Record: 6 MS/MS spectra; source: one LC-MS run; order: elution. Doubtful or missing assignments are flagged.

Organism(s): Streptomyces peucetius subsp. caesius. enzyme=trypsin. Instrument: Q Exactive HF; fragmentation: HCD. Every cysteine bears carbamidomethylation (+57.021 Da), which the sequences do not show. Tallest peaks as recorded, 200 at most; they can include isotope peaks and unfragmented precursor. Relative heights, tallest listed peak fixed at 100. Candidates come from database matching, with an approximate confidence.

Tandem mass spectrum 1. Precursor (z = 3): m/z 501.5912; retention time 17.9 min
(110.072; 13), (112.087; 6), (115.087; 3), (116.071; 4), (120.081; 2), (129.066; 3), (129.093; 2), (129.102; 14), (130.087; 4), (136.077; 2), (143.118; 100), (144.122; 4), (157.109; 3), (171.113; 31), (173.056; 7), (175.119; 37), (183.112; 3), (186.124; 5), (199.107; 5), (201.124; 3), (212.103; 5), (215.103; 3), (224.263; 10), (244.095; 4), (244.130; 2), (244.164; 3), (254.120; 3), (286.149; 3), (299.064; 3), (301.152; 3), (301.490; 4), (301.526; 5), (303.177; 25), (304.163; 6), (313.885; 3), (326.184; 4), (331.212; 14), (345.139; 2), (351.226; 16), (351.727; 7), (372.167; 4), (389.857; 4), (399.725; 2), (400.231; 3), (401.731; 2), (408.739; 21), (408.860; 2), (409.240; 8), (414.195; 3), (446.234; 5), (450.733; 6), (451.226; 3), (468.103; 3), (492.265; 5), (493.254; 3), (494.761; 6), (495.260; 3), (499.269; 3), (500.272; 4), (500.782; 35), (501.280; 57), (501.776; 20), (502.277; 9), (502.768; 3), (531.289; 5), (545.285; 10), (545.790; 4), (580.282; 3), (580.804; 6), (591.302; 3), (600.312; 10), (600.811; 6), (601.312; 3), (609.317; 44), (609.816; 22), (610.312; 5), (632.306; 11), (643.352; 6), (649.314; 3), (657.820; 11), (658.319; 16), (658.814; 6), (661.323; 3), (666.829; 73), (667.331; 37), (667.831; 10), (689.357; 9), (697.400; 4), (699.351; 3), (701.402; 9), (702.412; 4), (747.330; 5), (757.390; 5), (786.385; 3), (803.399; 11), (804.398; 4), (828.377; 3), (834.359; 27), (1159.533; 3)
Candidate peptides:
- AVENFPVSGQGLER (confidence 0.80)
Annotation: 112.087 -> R-NH3 immonium, 120.081 -> F immonium, 143.118 -> a2, 144.122 -> a2 isotope, 157.109 -> y1-H2O, 171.113 -> b2, 175.119 -> y1, 244.095 -> int. EN, 244.130 -> int. VSG, 286.149 -> y2-H2O, 304.163 -> y2, 414.195 -> b4, 545.285 -> y10++, 545.790 -> y10++ isotope, 657.820 -> y12-H2O++, 658.319 -> b6, 666.829 -> y12++, 667.331 -> y12++ isotope, 667.831 -> y12++ 2nd isotope, 757.390 -> b7

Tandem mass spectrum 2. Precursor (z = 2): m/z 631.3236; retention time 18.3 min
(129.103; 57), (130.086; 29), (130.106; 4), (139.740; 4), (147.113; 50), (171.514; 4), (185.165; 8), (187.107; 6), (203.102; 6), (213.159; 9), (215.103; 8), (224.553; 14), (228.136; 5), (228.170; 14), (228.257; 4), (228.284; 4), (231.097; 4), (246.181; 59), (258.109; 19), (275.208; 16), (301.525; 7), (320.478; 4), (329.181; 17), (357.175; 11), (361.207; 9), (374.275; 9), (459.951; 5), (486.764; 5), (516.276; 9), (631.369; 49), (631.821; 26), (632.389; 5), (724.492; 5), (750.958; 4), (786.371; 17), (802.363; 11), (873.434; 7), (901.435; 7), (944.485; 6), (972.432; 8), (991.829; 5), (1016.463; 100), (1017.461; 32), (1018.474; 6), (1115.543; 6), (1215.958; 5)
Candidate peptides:
- TEARGDTAVDVK (confidence 0.90)
Share of listed intensity explained: 58%
Backbone bonds with an ion: 5 of 11
Source protein: Transcription termination factor Rho (rho, A0ABY6IBZ3)
Annotation: 129.103 -> y1-H2O, 130.086 -> y1-NH3, 130.106 -> y1-H2O isotope, 147.113 -> y1, 187.107 -> int. VD-CO, 203.102 -> a2, 215.103 -> int. VD, 228.170 -> y2-H2O, 231.097 -> b2, 246.181 -> y2, 361.207 -> y3, 516.276 -> y10++, 802.363 -> b8, 901.435 -> b9, 1016.463 -> b10, 1017.461 -> b10 isotope

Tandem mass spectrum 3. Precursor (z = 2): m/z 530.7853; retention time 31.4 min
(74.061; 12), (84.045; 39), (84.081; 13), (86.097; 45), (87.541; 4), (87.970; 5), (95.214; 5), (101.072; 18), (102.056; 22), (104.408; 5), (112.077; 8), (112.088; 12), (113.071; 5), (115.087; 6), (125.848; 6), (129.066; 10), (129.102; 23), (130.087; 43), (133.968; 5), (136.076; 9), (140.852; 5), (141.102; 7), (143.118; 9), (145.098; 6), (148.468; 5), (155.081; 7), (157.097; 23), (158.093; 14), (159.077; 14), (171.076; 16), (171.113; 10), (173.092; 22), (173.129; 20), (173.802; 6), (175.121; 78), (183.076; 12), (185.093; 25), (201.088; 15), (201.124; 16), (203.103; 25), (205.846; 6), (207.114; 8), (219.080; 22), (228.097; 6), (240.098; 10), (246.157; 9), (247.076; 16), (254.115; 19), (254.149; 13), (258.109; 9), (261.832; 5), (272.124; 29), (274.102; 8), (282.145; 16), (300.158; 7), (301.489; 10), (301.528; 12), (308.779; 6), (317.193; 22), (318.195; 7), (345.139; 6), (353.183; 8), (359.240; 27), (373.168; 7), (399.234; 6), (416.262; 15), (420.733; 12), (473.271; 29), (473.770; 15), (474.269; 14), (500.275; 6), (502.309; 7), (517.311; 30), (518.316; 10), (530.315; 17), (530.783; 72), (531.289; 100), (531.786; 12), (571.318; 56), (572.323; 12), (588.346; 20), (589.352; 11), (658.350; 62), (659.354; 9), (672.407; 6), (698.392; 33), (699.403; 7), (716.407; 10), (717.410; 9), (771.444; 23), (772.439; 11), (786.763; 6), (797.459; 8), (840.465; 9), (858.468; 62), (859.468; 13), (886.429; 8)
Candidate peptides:
- TTSLSPDLAR (confidence 0.99)
Share of listed intensity explained: 37%
Backbone bonds with an ion: 7 of 9
Source protein: Putative cytochrome P450 (cyp0831, Q70AR7)
Annotation: 74.061 -> a1, 86.097 -> L/I immonium, 112.088 -> R-NH3 immonium, 158.093 -> y1-NH3, 175.121 -> y1, 185.093 -> b2-H2O, 203.103 -> b2, 246.157 -> y2, 272.124 -> b3-H2O, 359.240 -> y3, 420.733 -> y8-H2O++, 530.783 -> precursor++, 571.318 -> y5, 572.323 -> y5 isotope, 658.350 -> y6, 659.354 -> y6 isotope, 771.444 -> y7, 840.465 -> y8-H2O, 858.468 -> y8, 859.468 -> y8 isotope
Probable co-eluting peptide: EAVATGDVEQATVAAR [z=3] - 201.088 -> b2, 300.158 -> b3, 317.193 -> y3, 416.262 -> y4, 517.311 -> y5, 588.346 -> y6, 716.407 -> y7

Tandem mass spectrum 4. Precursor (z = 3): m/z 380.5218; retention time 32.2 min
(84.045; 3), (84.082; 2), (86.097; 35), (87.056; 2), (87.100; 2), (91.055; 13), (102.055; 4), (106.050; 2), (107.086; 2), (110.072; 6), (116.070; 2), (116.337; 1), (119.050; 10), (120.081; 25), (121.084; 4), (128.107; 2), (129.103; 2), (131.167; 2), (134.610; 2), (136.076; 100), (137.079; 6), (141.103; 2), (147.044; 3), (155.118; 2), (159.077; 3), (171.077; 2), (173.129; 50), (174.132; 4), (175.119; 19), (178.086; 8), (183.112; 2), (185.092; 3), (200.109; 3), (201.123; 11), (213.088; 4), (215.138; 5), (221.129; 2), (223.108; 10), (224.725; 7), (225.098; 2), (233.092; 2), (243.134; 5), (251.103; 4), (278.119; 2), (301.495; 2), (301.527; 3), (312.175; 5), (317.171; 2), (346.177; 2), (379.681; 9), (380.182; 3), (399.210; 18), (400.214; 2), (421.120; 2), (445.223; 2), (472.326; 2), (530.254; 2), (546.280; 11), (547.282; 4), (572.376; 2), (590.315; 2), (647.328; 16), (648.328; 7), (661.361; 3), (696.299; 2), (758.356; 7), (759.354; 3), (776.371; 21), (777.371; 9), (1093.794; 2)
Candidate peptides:
- YSLETFSHR (confidence 0.50)
- YSIETFSHR (confidence 0.50)
The I/L forms fit the peaks equally well.
Annotation, assuming the first: 84.045 -> E-H2O immonium, 86.097 -> L/I immonium, 87.100 -> L/I immonium isotope, 102.055 -> E immonium, 110.072 -> H immonium, 120.081 -> F immonium, 121.084 -> F immonium isotope, 136.076 -> Y immonium, 137.079 -> Y immonium isotope, 173.129 -> int. SL-CO, 174.132 -> int. SL-CO isotope, 175.119 -> y1, 183.112 -> int. SL-H2O, 200.109 -> y3++, 201.123 -> int. SL, 215.138 -> int. LE-CO, 223.108 -> a2, 225.098 -> int. SH, 233.092 -> b2-H2O, 243.134 -> int. LE, 251.103 -> b2, 312.175 -> y2, 346.177 -> b3-H2O, 399.210 -> y3, 400.214 -> y3 isotope, 546.280 -> y4, 547.282 -> y4 isotope, 647.328 -> y5, 648.328 -> y5 isotope, 758.356 -> y6-H2O, 759.354 -> y6-H2O isotope, 776.371 -> y6, 777.371 -> y6 isotope

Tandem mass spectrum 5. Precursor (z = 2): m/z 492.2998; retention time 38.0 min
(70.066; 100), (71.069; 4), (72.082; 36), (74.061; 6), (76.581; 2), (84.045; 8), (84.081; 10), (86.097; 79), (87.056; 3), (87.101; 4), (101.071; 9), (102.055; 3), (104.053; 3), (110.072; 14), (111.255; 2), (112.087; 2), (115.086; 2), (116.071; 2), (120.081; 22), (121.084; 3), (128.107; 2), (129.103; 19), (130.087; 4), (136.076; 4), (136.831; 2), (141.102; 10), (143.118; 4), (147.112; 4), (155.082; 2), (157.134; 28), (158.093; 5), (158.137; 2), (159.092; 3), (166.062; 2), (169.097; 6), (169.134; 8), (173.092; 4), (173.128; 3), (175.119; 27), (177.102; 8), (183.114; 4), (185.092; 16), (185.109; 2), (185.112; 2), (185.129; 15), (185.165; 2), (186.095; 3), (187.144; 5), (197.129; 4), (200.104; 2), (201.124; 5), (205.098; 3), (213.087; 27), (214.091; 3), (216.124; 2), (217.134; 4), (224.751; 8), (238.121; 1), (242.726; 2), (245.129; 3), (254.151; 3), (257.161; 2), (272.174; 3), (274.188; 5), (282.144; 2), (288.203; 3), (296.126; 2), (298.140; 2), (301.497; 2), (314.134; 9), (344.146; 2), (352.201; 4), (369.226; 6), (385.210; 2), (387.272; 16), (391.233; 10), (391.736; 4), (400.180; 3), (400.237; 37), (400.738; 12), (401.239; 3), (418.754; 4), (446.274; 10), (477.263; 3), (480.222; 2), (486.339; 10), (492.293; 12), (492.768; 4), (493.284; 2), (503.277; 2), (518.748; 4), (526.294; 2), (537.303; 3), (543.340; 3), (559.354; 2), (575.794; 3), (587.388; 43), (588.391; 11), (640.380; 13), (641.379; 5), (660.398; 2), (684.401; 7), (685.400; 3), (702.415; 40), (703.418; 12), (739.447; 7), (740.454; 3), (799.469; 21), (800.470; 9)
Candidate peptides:
- LAPDTVLVR (confidence 0.99)
Share of listed intensity explained: 67%
Backbone bonds with an ion: 7 of 8
Annotation: 70.066 -> P immonium, 71.069 -> P immonium isotope, 72.082 -> V immonium, 74.061 -> T immonium, 86.097 -> L/I immonium, 87.101 -> L/I immonium isotope, 112.087 -> R-NH3 immonium, 141.102 -> int. AP-CO, 157.134 -> a2, 158.093 -> y1-NH3, 158.137 -> a2 isotope, 169.097 -> int. AP, 173.128 -> int. TV-CO, 175.119 -> y1, 183.114 -> int. TV-H2O, 185.092 -> int. PD-CO, 185.129 -> b2, 201.124 -> int. TV, 213.087 -> int. PD, 214.091 -> int. PD isotope, 257.161 -> y2-NH3, 274.188 -> y2, 296.126 -> int. PDT-H2O, 314.134 -> int. PDT, 387.272 -> y3, 391.233 -> y7-H2O++, 391.736 -> y7-H2O++ isotope, 400.237 -> y7++, 400.738 -> y7++ isotope, 401.239 -> y7++ 2nd isotope, 486.339 -> y4, 587.388 -> y5, 588.391 -> y5 isotope, 684.401 -> y6-H2O, 685.400 -> y6-H2O isotope, 702.415 -> y6, 703.418 -> y6 isotope, 799.469 -> y7, 800.470 -> y7 isotope

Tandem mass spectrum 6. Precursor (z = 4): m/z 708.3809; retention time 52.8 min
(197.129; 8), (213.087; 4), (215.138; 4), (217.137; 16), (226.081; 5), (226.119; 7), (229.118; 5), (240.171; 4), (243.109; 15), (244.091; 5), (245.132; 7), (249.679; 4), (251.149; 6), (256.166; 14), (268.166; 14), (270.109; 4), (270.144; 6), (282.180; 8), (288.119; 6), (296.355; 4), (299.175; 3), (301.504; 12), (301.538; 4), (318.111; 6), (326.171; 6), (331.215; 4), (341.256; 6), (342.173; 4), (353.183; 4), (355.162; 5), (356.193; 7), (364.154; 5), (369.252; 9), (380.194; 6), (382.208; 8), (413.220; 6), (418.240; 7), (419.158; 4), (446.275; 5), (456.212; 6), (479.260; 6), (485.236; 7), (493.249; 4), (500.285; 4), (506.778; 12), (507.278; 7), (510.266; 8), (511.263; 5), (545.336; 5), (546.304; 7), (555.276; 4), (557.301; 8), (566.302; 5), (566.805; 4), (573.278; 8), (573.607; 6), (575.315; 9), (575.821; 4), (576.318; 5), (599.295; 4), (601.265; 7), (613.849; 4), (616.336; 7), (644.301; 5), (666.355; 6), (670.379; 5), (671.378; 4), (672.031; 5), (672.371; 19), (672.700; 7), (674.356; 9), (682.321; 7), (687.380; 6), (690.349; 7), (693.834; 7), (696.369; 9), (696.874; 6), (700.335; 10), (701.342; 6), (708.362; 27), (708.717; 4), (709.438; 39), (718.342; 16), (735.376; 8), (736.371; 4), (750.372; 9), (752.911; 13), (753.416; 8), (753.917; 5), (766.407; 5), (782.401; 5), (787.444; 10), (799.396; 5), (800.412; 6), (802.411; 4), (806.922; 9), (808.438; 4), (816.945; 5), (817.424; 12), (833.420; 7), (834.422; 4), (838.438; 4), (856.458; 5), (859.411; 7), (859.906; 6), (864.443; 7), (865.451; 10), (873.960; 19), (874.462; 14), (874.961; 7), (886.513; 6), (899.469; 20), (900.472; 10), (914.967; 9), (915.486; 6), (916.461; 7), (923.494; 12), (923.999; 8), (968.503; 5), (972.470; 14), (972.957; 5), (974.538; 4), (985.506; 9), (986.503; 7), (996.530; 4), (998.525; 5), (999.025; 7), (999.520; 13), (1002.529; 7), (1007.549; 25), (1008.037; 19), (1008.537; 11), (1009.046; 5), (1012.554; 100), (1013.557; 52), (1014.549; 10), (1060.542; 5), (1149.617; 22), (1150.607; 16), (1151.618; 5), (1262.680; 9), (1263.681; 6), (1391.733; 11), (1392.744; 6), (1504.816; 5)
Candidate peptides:
- LMGETSVVPAVNQIELHPQLQQSGVR (confidence 0.99)
Share of listed intensity explained: 54%
Backbone bonds with an ion: 16 of 25
Annotation: 197.129 -> int. VP, 217.137 -> a2, 226.119 -> int. PQ, 243.109 -> int. NQ, 245.132 -> b2, 251.149 -> int. LH, 268.166 -> int. VPA, 270.109 -> int. GET-H2O, 288.119 -> int. GET, 318.111 -> int. MGE, 356.193 -> int. NQI, 380.194 -> int. ELH, 382.208 -> int. PAVN, 418.240 -> y4, 419.158 -> int. MGET, 485.236 -> int. NQIE, 506.778 -> y9++, 507.278 -> y9++ isotope, 510.266 -> int. PAVNQ, 546.304 -> y5, 566.302 -> y10-H2O++, 566.805 -> y10-H2O++ isotope, 575.315 -> y10++, 575.821 -> y10++ isotope, 576.318 -> y10++ 2nd isotope, 601.265 -> b6-H2O, 672.031 -> y18+++, 674.356 -> y6, 687.380 -> y12-H2O++, 690.349 -> a7, 696.369 -> y12++, 696.874 -> y12++ isotope, 700.335 -> b7-H2O, 701.342 -> b7-H2O isotope, 718.342 -> b7, 752.911 -> y13++, 753.416 -> y13++ isotope, 753.917 -> y13++ 2nd isotope, 787.444 -> y7, 799.396 -> b8-H2O, 808.438 -> y14-NH3++, 816.945 -> y14++, 817.424 -> b8, 865.451 -> y15-NH3++, 873.960 -> y15++, 874.462 -> y15++ isotope, 874.961 -> y15++ 2nd isotope, 914.967 -> y16-NH3++, 915.486 -> y8, 923.494 -> y16++, 923.999 -> y16++ isotope, 985.506 -> b10, 986.503 -> b10 isotope, 998.525 -> y18-H2O++, 999.025 -> y18-NH3++, 999.520 -> y18-NH3++ isotope, 1007.549 -> y18++, 1012.554 -> y9, 1013.557 -> y9 isotope, 1149.617 -> y10, 1262.680 -> y11, 1263.681 -> y11 isotope, 1391.733 -> y12, 1392.744 -> y12 isotope, 1504.816 -> y13